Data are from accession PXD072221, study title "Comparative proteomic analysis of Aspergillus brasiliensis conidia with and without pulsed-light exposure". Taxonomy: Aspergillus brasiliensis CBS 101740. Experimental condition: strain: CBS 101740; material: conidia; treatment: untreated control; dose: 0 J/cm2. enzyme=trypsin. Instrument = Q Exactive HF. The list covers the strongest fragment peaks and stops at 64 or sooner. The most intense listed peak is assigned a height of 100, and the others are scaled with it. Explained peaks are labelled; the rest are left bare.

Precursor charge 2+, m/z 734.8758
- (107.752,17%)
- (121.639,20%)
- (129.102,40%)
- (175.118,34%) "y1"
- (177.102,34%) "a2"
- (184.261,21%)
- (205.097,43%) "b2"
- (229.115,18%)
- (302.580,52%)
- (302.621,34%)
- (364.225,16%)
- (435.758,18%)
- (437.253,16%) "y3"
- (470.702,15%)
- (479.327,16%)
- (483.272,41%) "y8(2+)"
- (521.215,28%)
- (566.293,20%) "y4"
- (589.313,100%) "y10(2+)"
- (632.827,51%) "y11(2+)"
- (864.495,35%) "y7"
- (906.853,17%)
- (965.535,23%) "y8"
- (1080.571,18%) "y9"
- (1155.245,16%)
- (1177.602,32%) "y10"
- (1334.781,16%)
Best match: GFSPDTGKIEVYR 99%
Precursor error: +0.9 ppm
Matched intensity: 57%
Protein match: Pyruvate carboxylase (ASPBRDRAFT_127560, A0A1L9UI34)
Taxon: Aspergillus brasiliensis
Observed mass: 1467.737 Da
Order not shown by the fragments: G1-F2, G7-I9, V11-Y12